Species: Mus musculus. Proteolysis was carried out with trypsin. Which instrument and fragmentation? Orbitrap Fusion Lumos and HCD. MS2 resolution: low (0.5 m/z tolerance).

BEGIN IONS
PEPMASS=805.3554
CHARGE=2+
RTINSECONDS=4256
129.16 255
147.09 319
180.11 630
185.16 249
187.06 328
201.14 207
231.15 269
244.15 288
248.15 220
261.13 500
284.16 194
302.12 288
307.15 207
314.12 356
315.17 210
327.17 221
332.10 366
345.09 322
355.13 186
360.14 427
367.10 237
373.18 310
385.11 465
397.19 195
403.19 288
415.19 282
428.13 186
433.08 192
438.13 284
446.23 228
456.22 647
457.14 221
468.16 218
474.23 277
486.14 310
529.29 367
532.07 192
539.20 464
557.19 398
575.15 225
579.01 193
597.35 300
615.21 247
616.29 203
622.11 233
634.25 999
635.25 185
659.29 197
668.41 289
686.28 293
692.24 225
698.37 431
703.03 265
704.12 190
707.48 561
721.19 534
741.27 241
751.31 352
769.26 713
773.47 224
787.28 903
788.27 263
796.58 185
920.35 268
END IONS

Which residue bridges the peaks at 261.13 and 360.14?
gap=99.01; residue=valine (V); residue mass=99.07

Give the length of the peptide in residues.
Residue count: 14.

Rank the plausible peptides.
{"LM(ox)VAAC(cam)NLSPDDC(cam)K": "99%"}

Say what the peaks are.
129.16 is y1-H2O, 147.09 is y1, 261.13 is b2, 307.15 is y2, 332.10 is a3, 360.14 is b3, 403.19 is a4, 474.23 is a5, 634.25 is y5, 635.25 is y5 iso1, 721.19 is y6, 796.58 is precursor-H2O++

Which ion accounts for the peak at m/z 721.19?
The ion at m/z 721.19 is y6, corresponding to the last 6 residues (SPDDCK), charge 1+.

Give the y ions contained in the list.
y1, y2, y5 and y6.